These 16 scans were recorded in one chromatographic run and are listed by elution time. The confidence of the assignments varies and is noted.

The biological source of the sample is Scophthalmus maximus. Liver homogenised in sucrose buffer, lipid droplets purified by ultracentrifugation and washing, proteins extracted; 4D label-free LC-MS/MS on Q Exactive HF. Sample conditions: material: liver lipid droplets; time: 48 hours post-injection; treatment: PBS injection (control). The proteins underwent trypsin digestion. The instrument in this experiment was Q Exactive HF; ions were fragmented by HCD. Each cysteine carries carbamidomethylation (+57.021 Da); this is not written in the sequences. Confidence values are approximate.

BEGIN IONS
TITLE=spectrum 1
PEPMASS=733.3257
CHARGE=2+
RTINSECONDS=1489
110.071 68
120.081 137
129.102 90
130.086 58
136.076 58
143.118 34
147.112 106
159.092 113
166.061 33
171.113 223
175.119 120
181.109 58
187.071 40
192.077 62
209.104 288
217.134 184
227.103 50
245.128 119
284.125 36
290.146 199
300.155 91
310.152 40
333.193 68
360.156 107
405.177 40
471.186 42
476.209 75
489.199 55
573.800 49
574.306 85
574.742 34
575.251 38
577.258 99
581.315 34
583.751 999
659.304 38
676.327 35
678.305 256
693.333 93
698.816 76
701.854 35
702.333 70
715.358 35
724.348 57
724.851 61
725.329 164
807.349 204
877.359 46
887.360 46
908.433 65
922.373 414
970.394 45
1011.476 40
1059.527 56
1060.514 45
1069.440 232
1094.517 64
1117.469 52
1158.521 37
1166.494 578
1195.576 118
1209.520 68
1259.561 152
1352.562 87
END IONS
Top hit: LGEPFDETTADDR [99%]
Formula: C61H92N16O26; Monoisotopic mass: 1464.6369 Da; Intensity explained: 62%; Backbone bonds with an ion: 12 of 12
Peaks accounted for: 175.12 = y(1) | 290.15 = y(2) | 405.18 = y(3) | 476.21 = y(4) | 577.26 = y(5) | 678.31 = y(6) | 807.35 = y(7) | 922.37 = y(8) | 1069.44 = y(9) | 1166.49 = y(10) | 583.75 = y(10)++ | 1352.56 = y(12) | 171.11 = b(2) | 300.16 = b(3) | 659.30 = b(6) | 574.74 = y(10)-H2O++ | 143.12 = a(2) | 187.07 = int GE | 217.13 = int PF-CO | 227.10 = int EP | 245.13 = int PF | 284.13 = int GEP | 360.16 = int PFD | 489.20 = int EPFD | 120.08 = immonium F

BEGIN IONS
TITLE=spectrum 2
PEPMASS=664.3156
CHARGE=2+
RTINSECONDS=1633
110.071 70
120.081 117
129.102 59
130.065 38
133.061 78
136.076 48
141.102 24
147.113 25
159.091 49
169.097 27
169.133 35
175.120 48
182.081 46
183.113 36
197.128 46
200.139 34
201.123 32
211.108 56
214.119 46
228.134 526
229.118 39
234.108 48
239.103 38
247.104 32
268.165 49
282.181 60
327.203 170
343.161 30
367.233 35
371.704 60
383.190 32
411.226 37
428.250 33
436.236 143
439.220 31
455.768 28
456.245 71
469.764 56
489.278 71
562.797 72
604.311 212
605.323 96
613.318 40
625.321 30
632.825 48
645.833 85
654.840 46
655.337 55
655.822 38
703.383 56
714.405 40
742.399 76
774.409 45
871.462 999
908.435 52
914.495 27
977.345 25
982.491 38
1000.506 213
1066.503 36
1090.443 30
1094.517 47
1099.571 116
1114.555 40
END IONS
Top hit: LPQPPEGQSFNN [35%]
Peaks accounted for: 133.06 = y(1) | 247.10 = y(2) | 120.08 = immonium F
Further peaks fit a co-eluting peptide: LNVEPAVDASGVR (2+, m/z 663.85): 175.12 = y(1) | 228.13 = b(2) | 327.20 = b(3) | 456.25 = b(4) | 489.28 = y(5) | 774.41 = y(8) | 871.46 = y(9) | 1000.51 = y(10) | 1099.57 = y(11)

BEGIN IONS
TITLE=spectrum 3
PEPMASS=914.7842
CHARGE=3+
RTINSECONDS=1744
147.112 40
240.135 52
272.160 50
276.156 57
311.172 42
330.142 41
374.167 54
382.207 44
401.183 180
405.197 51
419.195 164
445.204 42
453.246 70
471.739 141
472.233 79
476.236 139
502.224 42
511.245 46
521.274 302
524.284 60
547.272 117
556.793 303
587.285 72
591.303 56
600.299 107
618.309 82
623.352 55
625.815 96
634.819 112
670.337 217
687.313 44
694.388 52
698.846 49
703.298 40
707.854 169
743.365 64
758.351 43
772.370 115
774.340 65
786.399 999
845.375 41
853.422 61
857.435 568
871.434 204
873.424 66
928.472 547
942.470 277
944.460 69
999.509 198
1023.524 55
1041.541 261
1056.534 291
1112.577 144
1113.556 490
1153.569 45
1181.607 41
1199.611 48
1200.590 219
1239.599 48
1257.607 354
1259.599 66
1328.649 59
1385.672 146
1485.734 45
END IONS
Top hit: LASM(+15.99)PAGGAVAVASSAGAGSGGAAAPAAAAEEK [99%]
Formula: C113H188N34O43S; Monoisotopic mass: 2741.3290 Da; Intensity explained: 73%; Backbone bonds with an ion: 25 of 32; Species: Scophthalmus maximus
Peaks accounted for: 147.11 = y(1) | 276.16 = y(2) | 405.20 = y(3) | 476.24 = y(4) | 547.27 = y(5) | 618.31 = y(6) | 786.40 = y(8) | 857.44 = y(9) | 928.47 = y(10) | 999.51 = y(11) | 1056.53 = y(12) | 1113.56 = y(13) | 1200.59 = y(14) | 1257.61 = y(15) | 1328.65 = y(16) | 1385.67 = y(17) | 272.16 = b(3) | 419.20 = b(4) | 587.29 = b(6) | 772.37 = b(9) | 871.43 = b(10) | 942.47 = b(11) | 1041.54 = b(12) | 1112.58 = b(13) | 1199.61 = b(14) | 1485.73 = b(18) | 600.30 = y(6)-H2O | 1239.60 = y(15)-H2O | 1153.57 = y(29)-H2O++ | 401.18 = b(4)-H2O | 853.42 = b(10)-H2O | 1023.52 = b(12)-H2O | 1181.61 = b(14)-H2O | 240.14 = int AAP | 311.17 = int AAAP | 382.21 = int PAAAA | 453.25 = int PAGGAV

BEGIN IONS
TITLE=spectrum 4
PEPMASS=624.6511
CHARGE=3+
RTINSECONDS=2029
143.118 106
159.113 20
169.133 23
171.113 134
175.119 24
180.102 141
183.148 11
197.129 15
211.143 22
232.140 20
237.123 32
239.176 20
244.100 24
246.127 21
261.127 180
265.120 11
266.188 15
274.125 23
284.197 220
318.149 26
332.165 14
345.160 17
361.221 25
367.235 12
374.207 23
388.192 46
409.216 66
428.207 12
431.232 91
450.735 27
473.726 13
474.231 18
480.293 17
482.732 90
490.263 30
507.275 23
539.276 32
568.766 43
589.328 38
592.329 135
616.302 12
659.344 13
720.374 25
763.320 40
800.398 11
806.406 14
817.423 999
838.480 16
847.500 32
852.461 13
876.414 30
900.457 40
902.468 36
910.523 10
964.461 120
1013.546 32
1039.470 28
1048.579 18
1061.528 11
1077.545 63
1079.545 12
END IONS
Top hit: TYTDELTPVDSAVPVHK [90%]
Formula: C83H130N20O29; Monoisotopic mass: 1870.9313 Da; Intensity explained: 3%; Backbone bonds with an ion: 4 of 16
Peaks accounted for: 480.29 = y(4) | 852.46 = y(8) | 1048.58 = y(10) | 265.12 = b(2) | 232.14 = y(4)-NH3++ | 237.12 = a(2)
Further peaks fit a co-eluting peptide: AVLM(+15.99)PMVESVR (2+, m/z 624.33): 171.11 = b(2) | 175.12 = y(1) | 284.20 = b(3) | 361.22 = y(3) | 431.23 = b(4) | 490.26 = y(4) | 589.33 = y(5) | 720.37 = y(6) | 817.42 = y(7) | 964.46 = y(8) | 1077.55 = y(9)

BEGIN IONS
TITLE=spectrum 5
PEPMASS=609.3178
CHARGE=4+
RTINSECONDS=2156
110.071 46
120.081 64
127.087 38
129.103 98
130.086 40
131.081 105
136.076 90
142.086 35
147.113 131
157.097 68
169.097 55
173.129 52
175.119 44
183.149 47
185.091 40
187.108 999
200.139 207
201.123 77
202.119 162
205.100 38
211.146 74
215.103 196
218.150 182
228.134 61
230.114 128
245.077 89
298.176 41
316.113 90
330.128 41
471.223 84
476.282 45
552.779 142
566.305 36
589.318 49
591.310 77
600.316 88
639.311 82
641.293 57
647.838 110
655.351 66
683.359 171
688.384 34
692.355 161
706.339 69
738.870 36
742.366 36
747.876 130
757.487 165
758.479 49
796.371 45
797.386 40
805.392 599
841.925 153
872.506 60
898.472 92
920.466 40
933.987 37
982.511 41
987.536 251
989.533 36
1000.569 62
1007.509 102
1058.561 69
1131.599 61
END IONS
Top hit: NIENPAIADIYTEHAHQVTVAK [90%]
Formula: C107H168N30O35; Monoisotopic mass: 2433.2288 Da; Intensity explained: 27%; Backbone bonds with an ion: 8 of 21; Species: Scophthalmus maximus
Peaks accounted for: 147.11 = y(1) | 218.15 = y(2) | 692.36 = y(12)++ | 841.93 = y(15)++ | 898.47 = y(16)++ | 933.99 = y(17)++ | 982.51 = y(18)++ | 655.35 = y(18)+++ | 228.13 = b(2) | 471.22 = b(4) | 639.31 = b(6) | 129.10 = y(1)-H2O | 130.09 = y(1)-NH3 | 201.12 = y(2)-NH3 | 683.36 = y(12)-H2O++ | 200.14 = a(2) | 110.07 = immonium H | 136.08 = immonium Y

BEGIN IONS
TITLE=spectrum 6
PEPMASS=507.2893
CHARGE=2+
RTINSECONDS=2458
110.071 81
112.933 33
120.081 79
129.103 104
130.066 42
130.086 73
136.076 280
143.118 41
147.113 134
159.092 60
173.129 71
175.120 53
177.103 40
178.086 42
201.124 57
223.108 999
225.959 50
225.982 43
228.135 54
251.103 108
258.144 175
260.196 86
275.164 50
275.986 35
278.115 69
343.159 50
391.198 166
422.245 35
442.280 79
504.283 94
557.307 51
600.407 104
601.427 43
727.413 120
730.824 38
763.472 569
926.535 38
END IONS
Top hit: SYYNLIIK [85%]
Formula: C49H76N10O13; Monoisotopic mass: 1012.5593 Da; Intensity explained: 68%; Backbone bonds with an ion: 5 of 7
Peaks accounted for: 147.11 = y(1) | 260.20 = y(2) | 600.41 = y(5) | 763.47 = y(6) | 926.54 = y(7) | 251.10 = b(2) | 129.10 = y(1)-H2O | 130.09 = y(1)-NH3 | 223.11 = a(2) | 228.14 = int NL | 278.12 = int YN | 391.20 = int YNL | 504.28 = int YNLI | 136.08 = immonium Y

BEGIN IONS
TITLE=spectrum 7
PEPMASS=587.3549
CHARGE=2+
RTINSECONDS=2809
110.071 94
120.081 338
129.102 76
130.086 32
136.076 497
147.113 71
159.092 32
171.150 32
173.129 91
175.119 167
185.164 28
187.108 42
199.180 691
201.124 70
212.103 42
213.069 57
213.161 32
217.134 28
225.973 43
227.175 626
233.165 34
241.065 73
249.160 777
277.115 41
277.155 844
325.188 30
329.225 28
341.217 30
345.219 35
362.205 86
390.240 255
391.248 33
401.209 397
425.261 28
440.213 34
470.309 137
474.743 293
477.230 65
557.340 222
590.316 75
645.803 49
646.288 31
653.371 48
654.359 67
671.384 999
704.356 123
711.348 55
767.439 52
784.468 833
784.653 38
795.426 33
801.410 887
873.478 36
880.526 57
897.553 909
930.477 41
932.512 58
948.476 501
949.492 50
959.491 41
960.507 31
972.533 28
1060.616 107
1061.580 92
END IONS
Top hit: LYLINSPVVR [98%]
Formula: C55H92N14O14; Monoisotopic mass: 1172.6917 Da; Intensity explained: 62%; Backbone bonds with an ion: 7 of 9
Peaks accounted for: 175.12 = y(1) | 470.31 = y(4) | 557.34 = y(5) | 671.38 = y(6) | 784.47 = y(7) | 897.55 = y(8) | 1060.62 = y(9) | 277.16 = b(2) | 390.24 = b(3) | 653.37 = y(6)-H2O | 654.36 = y(6)-NH3 | 767.44 = y(7)-NH3 | 880.53 = y(8)-NH3 | 249.16 = a(2) | 199.18 = int LI-CO | 227.18 = int LI | 341.22 = int LIN | 136.08 = immonium Y

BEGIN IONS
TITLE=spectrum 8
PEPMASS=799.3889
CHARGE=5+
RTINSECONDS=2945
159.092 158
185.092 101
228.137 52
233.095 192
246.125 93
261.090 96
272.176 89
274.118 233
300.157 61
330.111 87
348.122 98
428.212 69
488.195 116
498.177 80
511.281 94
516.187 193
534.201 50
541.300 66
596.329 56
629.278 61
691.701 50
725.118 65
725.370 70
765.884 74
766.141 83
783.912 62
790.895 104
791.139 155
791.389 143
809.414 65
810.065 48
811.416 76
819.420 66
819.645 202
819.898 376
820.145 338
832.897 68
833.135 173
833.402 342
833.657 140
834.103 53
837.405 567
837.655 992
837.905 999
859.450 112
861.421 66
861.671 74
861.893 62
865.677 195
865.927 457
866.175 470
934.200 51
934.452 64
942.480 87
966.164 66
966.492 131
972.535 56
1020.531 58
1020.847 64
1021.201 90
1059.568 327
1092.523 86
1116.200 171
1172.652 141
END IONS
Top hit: EMSWIADTYANTIAHTDINAHACVTGKPISQGGIHGR [90%]
Formula: C171H266N52O55S2; Monoisotopic mass: 3991.9058 Da; Intensity explained: 20%; Backbone bonds with an ion: 15 of 36
Peaks accounted for: 596.33 = y(6) | 811.42 = y(8) | 511.28 = y(10)++ | 783.91 = y(15)++ | 819.42 = y(16)++ | 691.70 = y(20)+++ | 809.41 = y(23)+++ | 942.48 = y(27)+++ | 966.16 = y(28)+++ | 1020.53 = y(29)+++ | 1092.52 = y(31)+++ | 1116.20 = y(32)+++ | 261.09 = b(2) | 348.12 = b(3) | 534.20 = b(4) | 330.11 = b(3)-H2O | 516.19 = b(4)-H2O | 629.28 = b(5)-H2O | 233.10 = a(2) | 159.09 = immonium W | 966.49 = y(28)+++ iso1

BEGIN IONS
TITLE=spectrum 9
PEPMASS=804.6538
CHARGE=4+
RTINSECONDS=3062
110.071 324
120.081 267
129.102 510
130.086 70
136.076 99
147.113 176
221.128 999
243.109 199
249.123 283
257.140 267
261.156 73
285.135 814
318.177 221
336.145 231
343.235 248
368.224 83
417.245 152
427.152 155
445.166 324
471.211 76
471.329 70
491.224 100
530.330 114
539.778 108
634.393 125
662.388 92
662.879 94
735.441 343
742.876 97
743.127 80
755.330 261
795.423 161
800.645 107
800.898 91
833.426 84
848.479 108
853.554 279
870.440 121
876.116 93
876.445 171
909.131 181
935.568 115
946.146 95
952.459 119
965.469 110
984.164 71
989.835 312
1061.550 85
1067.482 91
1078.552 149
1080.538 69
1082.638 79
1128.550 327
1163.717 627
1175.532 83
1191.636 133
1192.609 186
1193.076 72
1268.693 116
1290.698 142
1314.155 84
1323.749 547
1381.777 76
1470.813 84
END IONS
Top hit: TFNQVEIKPEMCGHYLGEFSITYKPVK [99%]
Formula: C147H223N35O42S2; Monoisotopic mass: 3214.5831 Da; Intensity explained: 48%; Backbone bonds with an ion: 14 of 26
Peaks accounted for: 147.11 = y(1) | 343.24 = y(3) | 471.33 = y(4) | 634.39 = y(5) | 735.44 = y(6) | 368.22 = y(6)++ | 935.57 = y(8) | 1082.64 = y(9) | 1268.69 = y(11) | 1381.78 = y(12) | 1128.55 = y(19)++ | 1192.61 = y(20)++ | 876.12 = y(22)+++ | 909.13 = y(23)+++ | 989.84 = y(25)+++ | 249.12 = b(2) | 491.22 = b(4) | 1067.48 = b(18)++ | 129.10 = y(1)-H2O | 130.09 = y(1)-NH3 | 965.47 = b(16)-H2O++ | 1175.53 = b(20)-H2O++ | 221.13 = a(2) | 243.11 = int NQ | 110.07 = immonium H | 120.08 = immonium F | 136.08 = immonium Y | 876.45 = y(22)+++ iso1

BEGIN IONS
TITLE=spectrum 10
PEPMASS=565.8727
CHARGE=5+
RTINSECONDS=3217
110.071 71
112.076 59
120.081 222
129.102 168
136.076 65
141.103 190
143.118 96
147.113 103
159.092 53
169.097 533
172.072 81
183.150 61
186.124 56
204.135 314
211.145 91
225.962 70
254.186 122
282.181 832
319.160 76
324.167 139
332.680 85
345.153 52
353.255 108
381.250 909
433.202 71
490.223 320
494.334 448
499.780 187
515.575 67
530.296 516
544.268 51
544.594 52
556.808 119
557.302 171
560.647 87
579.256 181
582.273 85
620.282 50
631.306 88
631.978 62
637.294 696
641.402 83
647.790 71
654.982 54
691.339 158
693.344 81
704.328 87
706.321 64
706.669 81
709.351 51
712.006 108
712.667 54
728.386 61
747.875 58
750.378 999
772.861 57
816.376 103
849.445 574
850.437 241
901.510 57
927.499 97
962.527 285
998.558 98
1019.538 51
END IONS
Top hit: GAHAGQGLGNAFLSHISACDGIFHMTR [90%]
Formula: C121H185N39O36S2; Monoisotopic mass: 2824.3286 Da; Intensity explained: 13%; Backbone bonds with an ion: 11 of 26
Peaks accounted for: 544.27 = y(4) | 691.34 = y(5) | 647.79 = y(11)++ | 704.33 = y(12)++ | 772.86 = y(13)++ | 515.58 = y(13)+++ | 816.38 = y(14)++ | 544.59 = y(14)+++ | 582.27 = y(15)+++ | 631.31 = y(16)+++ | 654.98 = y(17)+++ | 712.01 = y(19)+++ | 579.26 = b(7) | 110.07 = immonium H | 120.08 = immonium F

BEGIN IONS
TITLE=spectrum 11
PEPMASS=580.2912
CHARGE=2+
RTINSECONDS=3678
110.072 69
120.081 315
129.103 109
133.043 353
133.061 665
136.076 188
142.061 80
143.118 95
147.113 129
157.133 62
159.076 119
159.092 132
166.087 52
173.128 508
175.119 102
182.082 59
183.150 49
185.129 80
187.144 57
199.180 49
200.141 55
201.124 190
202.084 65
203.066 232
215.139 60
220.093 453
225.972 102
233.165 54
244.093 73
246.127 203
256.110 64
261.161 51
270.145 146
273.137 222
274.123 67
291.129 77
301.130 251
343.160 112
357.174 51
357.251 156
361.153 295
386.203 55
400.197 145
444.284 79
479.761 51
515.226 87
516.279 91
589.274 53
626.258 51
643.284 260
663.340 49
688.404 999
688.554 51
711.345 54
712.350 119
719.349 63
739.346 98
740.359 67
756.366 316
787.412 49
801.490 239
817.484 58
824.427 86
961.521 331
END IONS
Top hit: WNDVAGLEGAK [45%]
Peaks accounted for: 147.11 = y(1) | 301.13 = b(2) | 515.23 = b(4) | 643.28 = b(6) | 756.37 = b(7) | 129.10 = y(1)-H2O | 200.14 = y(2)-H2O | 201.12 = y(2)-NH3 | 386.20 = y(4)-H2O | 626.26 = b(6)-NH3 | 739.35 = b(7)-NH3 | 273.14 = a(2) | 159.09 = immonium W

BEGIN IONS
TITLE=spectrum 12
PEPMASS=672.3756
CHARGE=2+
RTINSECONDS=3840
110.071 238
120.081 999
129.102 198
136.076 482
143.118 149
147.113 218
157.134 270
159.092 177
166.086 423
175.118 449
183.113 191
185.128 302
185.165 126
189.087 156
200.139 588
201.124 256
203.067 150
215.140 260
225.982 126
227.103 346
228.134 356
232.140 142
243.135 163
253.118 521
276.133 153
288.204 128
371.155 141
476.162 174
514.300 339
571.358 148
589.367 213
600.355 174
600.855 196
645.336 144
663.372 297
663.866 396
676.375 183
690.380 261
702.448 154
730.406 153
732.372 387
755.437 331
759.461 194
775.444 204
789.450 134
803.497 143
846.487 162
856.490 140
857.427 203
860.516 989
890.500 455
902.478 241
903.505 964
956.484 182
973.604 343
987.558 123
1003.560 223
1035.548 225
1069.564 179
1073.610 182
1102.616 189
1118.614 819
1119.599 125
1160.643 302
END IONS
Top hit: QDLDLGLELISK [90%]
Formula: C59H102N14O21; Monoisotopic mass: 1342.7344 Da; Intensity explained: 10%; Backbone bonds with an ion: 5 of 11
Peaks accounted for: 147.11 = y(1) | 589.37 = y(5) | 702.45 = y(6) | 759.46 = y(7) | 987.56 = y(9) | 129.10 = y(1)-H2O | 663.37 = precursor-H2O++ | 663.87 = precursor-NH3++

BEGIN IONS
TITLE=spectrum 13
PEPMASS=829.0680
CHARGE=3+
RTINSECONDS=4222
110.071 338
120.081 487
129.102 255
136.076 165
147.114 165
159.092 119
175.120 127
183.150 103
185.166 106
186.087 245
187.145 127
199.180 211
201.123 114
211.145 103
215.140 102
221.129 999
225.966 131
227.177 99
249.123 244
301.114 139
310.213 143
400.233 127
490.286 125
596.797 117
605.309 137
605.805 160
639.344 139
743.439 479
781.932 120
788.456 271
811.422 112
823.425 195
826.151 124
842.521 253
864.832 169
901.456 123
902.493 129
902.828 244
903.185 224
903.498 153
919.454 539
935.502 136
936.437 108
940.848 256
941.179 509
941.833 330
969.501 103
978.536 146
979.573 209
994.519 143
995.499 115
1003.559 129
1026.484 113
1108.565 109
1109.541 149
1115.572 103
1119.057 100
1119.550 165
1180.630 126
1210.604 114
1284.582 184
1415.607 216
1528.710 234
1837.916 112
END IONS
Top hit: TFNADVPLVLMNSFNTDDDTKK [90%]
Formula: C108H169N27O38S; Monoisotopic mass: 2484.1843 Da; Intensity explained: 34%; Backbone bonds with an ion: 8 of 21
Peaks accounted for: 147.11 = y(1) | 936.44 = y(8) | 1284.58 = y(11) | 1415.61 = y(12) | 1528.71 = y(13) | 1837.92 = y(16) | 919.45 = y(16)++ | 1026.48 = y(18)++ | 1119.06 = y(20)++ | 249.12 = b(2) | 129.10 = y(1)-H2O | 221.13 = a(2) | 301.11 = int NAD | 310.21 = int VPL | 120.08 = immonium F | 1119.55 = y(20)++ iso1

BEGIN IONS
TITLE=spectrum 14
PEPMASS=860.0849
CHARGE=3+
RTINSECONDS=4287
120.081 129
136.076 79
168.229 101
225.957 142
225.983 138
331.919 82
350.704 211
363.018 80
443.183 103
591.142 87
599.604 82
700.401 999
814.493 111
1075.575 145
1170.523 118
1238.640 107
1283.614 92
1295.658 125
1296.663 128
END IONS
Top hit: TDKTM(+15.99)YEVEGIGYDFIPTVLDR [60%]
Peaks accounted for: 700.40 = y(6) | 350.70 = y(6)++ | 1075.58 = y(9) | 1238.64 = y(10) | 1295.66 = y(11) | 443.18 = b(7)++ | 120.08 = immonium F | 136.08 = immonium Y | 1296.66 = y(11) iso1

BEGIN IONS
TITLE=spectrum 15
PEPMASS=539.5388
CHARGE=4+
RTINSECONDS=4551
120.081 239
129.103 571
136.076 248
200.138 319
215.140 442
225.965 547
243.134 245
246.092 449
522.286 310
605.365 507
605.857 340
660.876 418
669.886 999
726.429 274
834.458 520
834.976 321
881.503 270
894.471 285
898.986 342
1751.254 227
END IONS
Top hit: MNLESEIESLKEELIHLK [90%]
Formula: C94H159N23O32S; Monoisotopic mass: 2154.1242 Da; Intensity explained: 64%; Backbone bonds with an ion: 7 of 17
Peaks accounted for: 881.50 = y(7) | 605.37 = y(10)++ | 669.89 = y(11)++ | 726.43 = y(12)++ | 834.46 = y(14)++ | 898.99 = y(15)++ | 246.09 = b(2) | 129.10 = y(1)-H2O | 660.88 = y(11)-H2O++ | 215.14 = int LE-CO | 243.13 = int LE

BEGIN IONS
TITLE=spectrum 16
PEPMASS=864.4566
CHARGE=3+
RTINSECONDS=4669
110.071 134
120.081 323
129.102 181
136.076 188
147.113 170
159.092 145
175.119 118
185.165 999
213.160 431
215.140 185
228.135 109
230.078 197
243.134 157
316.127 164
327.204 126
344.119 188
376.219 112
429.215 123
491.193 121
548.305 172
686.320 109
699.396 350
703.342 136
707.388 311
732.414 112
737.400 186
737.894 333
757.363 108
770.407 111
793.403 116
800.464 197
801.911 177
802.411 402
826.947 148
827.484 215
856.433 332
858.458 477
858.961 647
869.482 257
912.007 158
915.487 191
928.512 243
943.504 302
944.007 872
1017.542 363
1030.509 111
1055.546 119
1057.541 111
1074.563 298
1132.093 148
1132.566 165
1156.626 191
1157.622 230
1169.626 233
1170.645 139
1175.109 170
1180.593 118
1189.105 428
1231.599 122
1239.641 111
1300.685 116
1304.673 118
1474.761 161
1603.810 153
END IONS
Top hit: IEGDVTEIHDQIAELQAQIAELR [90%]
Formula: C111H183N31O40; Monoisotopic mass: 2590.3239 Da; Intensity explained: 12%; Backbone bonds with an ion: 4 of 22
Peaks accounted for: 175.12 = y(1) | 800.46 = y(7) | 1170.65 = y(10) | 1175.11 = y(21)++ | 243.13 = b(2) | 858.96 = y(15)-H2O++ | 215.14 = a(2) | 110.07 = immonium H